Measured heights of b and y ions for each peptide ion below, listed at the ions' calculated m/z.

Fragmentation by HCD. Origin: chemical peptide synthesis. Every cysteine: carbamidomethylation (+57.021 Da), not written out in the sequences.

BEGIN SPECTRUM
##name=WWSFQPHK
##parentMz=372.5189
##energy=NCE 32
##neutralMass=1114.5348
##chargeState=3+
| Ion m/z | I | annotation |
| :-: | :-: | :-: |
| 147.113 | 460 | y1 |
| 191.116 | 90 | y3^2 |
| 284.172 | 480 | y2 |
| 372.195 | 400 | y6^2 |
| 373.166 | 80 | b2 |
| 381.224 | 1000 | y3 |
| 460.198 | 70 | b3 |
| 509.283 | 40 | y4 |
| 656.352 | 90 | y5 |
| 743.383 | 200 | y6 |
END SPECTRUM

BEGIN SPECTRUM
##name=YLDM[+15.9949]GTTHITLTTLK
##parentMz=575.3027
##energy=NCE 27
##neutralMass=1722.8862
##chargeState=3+
| Ion m/z | I | annotation |
| :-: | :-: | :-: |
| 147.113 | 30 | y1 |
| 260.197 | 10 | y2 |
| 277.155 | 130 | b2 |
| 392.182 | 30 | b3 |
| 462.292 | 10 | y4 |
| 463.787 | 10 | y8^2 |
| 468.200 | 30 | b8^2 |
| 593.346 | 90 | y11^2 |
| 666.863 | 130 | y12^2 |
| 676.424 | 70 | y6 |
| 724.377 | 1000 | y13^2 |
| 780.919 | 250 | y14^2 |
| 789.508 | 40 | y7 |
| 926.567 | 20 | y8 |
| 1027.615 | 10 | y9 |
| 1185.684 | 10 | y11 |
END SPECTRUM

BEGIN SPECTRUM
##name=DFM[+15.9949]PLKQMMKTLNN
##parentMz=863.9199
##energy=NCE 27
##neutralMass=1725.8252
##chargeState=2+
| Ion m/z | I | annotation |
| :-: | :-: | :-: |
| 133.061 | 267 | y1 |
| 247.104 | 667 | y2 |
| 263.103 | 400 | b2 |
| 360.188 | 133 | y3 |
| 410.138 | 1000 | b3 |
| 461.235 | 267 | y4 |
| 507.191 | 133 | b4 |
| 589.330 | 400 | y5 |
| 620.275 | 200 | b5 |
| 633.806 | 133 | b10^2 |
| 659.354 | 867 | y11^2 |
| 684.330 | 400 | b11^2 |
| 720.371 | 200 | y6 |
| 732.872 | 467 | y12^2 |
| 740.872 | 333 | b12^2 |
| 748.370 | 133 | b6 |
| 851.411 | 333 | y7 |
| 876.428 | 133 | b7 |
| 979.470 | 200 | y8 |
| 1007.469 | 133 | b8 |
| 1107.565 | 200 | y9 |
| 1138.509 | 200 | b9 |
| 1266.604 | 200 | b10 |
| 1317.702 | 467 | y11 |
| 1367.652 | 133 | b11 |
END SPECTRUM

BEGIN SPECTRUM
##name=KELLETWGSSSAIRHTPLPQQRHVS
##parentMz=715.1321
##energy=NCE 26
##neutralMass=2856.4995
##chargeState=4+
| Ion m/z | I | annotation |
| :-: | :-: | :-: |
| 426.228 | 40 | y7^2 |
| 653.349 | 10 | y18^3 |
| 669.693 | 30 | b18^3 |
| 715.375 | 1000 | y19^3 |
| 749.058 | 10 | y20^3 |
| 792.072 | 10 | y21^3 |
| 851.448 | 40 | y7 |
| 867.461 | 20 | y23^3 |
| 885.137 | 20 | b23^3 |
| 898.968 | 10 | b16^2 |
| 910.475 | 20 | y24^3 |
| 979.519 | 10 | y18^2 |
| 1004.037 | 20 | b18^2 |
END SPECTRUM

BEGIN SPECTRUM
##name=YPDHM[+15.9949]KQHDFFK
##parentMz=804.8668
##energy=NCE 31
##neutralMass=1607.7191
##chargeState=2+
| Ion m/z | I | annotation |
| :-: | :-: | :-: |
| 147.113 | 273 | y1 |
| 261.123 | 182 | b2 |
| 294.181 | 727 | y2 |
| 376.150 | 364 | b3 |
| 441.250 | 909 | y3 |
| 513.209 | 364 | b4 |
| 556.277 | 364 | y4 |
| 584.746 | 273 | b9^2 |
| 617.295 | 1000 | y9^2 |
| 658.280 | 455 | b10^2 |
| 660.245 | 182 | b5 |
| 674.809 | 364 | y10^2 |
| 693.336 | 455 | y5 |
| 723.335 | 1000 | y11^2 |
| 731.814 | 727 | b11^2 |
| 821.394 | 273 | y6 |
| 949.489 | 364 | y7 |
| 1096.524 | 364 | y8 |
| 1168.484 | 182 | b9 |
| 1233.583 | 182 | y9 |
| 1315.552 | 91 | b10 |
| 1348.610 | 182 | y10 |
END SPECTRUM

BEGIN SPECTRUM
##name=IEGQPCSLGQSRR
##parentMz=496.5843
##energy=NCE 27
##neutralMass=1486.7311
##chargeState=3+
| Ion m/z | I | annotation |
| :-: | :-: | :-: |
| 175.119 | 20 | y1 |
| 243.134 | 140 | b2 |
| 300.155 | 10 | b3 |
| 428.214 | 20 | b4 |
| 482.243 | 20 | y8^2 |
| 530.769 | 450 | y9^2 |
| 594.799 | 30 | y10^2 |
| 623.309 | 1000 | y11^2 |
| 687.831 | 490 | y12^2 |
END SPECTRUM

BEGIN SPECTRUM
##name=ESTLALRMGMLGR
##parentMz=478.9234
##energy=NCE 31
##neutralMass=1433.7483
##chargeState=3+
| Ion m/z | I | annotation |
| :-: | :-: | :-: |
| 175.119 | 30 | y1 |
| 217.082 | 10 | b2 |
| 232.140 | 10 | y2 |
| 345.224 | 30 | y3 |
| 410.718 | 80 | y7^2 |
| 467.260 | 360 | y8^2 |
| 476.265 | 20 | y4 |
| 502.778 | 1000 | y9^2 |
| 533.286 | 40 | y5 |
| 559.320 | 310 | y10^2 |
| 609.844 | 230 | y11^2 |
| 653.360 | 90 | y12^2 |
| 664.327 | 40 | y6 |
END SPECTRUM

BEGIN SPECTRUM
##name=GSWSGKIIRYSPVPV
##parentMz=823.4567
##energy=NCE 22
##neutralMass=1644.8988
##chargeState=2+
| Ion m/z | I | annotation |
| :-: | :-: | :-: |
| 215.139 | 500 | y2 |
| 411.260 | 60 | y4 |
| 418.172 | 20 | b4 |
| 498.292 | 10 | y5 |
| 603.289 | 30 | b6 |
| 614.874 | 20 | y11^2 |
| 618.330 | 40 | b11^2 |
| 658.390 | 20 | y12^2 |
| 666.857 | 20 | b12^2 |
| 716.391 | 1000 | b13^2 |
| 751.430 | 40 | y13^2 |
| 764.917 | 70 | b14^2 |
| 817.457 | 40 | y7 |
| 829.457 | 50 | b8 |
| 930.541 | 50 | y8 |
| 985.558 | 20 | b9 |
| 1043.625 | 70 | y9 |
| 1148.621 | 20 | b10 |
| 1171.720 | 10 | y10 |
| 1228.741 | 20 | y11 |
| 1235.653 | 80 | b11 |
| 1431.774 | 260 | b13 |
END SPECTRUM

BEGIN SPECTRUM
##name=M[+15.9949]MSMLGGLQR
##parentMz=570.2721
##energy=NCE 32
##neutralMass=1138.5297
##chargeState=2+
| Ion m/z | I | annotation |
| :-: | :-: | :-: |
| 175.119 | 110 | y1 |
| 279.083 | 530 | b2 |
| 303.178 | 50 | y2 |
| 322.198 | 20 | y6^2 |
| 366.115 | 250 | b3 |
| 416.262 | 30 | y3 |
| 473.283 | 120 | y4 |
| 497.156 | 70 | b4 |
| 530.305 | 890 | y5 |
| 610.240 | 30 | b5 |
| 643.389 | 550 | y6 |
| 774.429 | 470 | y7 |
| 861.461 | 1000 | y8 |
| 992.502 | 140 | y9 |
END SPECTRUM

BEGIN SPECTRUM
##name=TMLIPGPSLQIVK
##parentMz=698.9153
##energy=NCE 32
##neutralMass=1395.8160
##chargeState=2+
| Ion m/z | I | annotation |
| :-: | :-: | :-: |
| 147.113 | 30 | y1 |
| 233.095 | 650 | b2 |
| 346.180 | 580 | b3 |
| 392.750 | 20 | y7^2 |
| 459.264 | 30 | b4 |
| 469.787 | 120 | y9^2 |
| 487.324 | 30 | y4 |
| 526.329 | 20 | y10^2 |
| 784.493 | 50 | y7 |
| 841.514 | 60 | y8 |
| 938.567 | 1000 | y9 |
| 1051.651 | 40 | y10 |
| 1164.735 | 20 | y11 |
END SPECTRUM

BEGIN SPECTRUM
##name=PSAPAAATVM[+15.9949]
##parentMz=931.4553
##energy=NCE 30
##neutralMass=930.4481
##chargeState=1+
| Ion m/z | I | annotation |
| :-: | :-: | :-: |
| 166.053 | 230 | y1 |
| 256.129 | 350 | b3 |
| 265.122 | 180 | y2 |
| 366.169 | 190 | y3 |
| 424.219 | 390 | b5 |
| 495.256 | 710 | b6 |
| 566.293 | 630 | b7 |
| 667.341 | 600 | b8 |
| 676.333 | 1000 | y7 |
| 747.371 | 240 | y8 |
| 766.409 | 340 | b9 |
END SPECTRUM

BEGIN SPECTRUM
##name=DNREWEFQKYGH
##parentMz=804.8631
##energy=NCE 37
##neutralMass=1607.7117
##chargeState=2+
| Ion m/z | I | annotation |
| :-: | :-: | :-: |
| 156.077 | 1000 | y1 |
| 213.098 | 540 | y2 |
| 376.162 | 220 | y3 |
| 386.178 | 50 | b3 |
| 504.257 | 90 | y4 |
| 515.221 | 50 | b4 |
| 632.315 | 50 | y5 |
| 701.300 | 50 | b5 |
| 830.343 | 220 | b6 |
| 977.411 | 100 | b7 |
| 1105.470 | 110 | b8 |
| 1233.565 | 80 | b9 |
END SPECTRUM

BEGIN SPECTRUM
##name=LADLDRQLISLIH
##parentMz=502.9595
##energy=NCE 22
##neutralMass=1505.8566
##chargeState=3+
| Ion m/z | I | annotation |
| :-: | :-: | :-: |
| 156.077 | 100 | y1 |
| 185.128 | 240 | b2 |
| 269.161 | 20 | y2 |
| 291.684 | 10 | y5^2 |
| 300.155 | 60 | b3 |
| 406.717 | 40 | b7^2 |
| 463.259 | 70 | b8^2 |
| 469.277 | 120 | y4 |
| 490.306 | 20 | y8^2 |
| 519.801 | 20 | b9^2 |
| 547.819 | 80 | y9^2 |
| 582.361 | 80 | y5 |
| 604.362 | 120 | y10^2 |
| 661.875 | 1000 | y11^2 |
| 695.445 | 10 | y6 |
| 697.394 | 450 | y12^2 |
| 812.426 | 30 | b7 |
| 925.510 | 40 | b8 |
| 1238.710 | 10 | b11 |
END SPECTRUM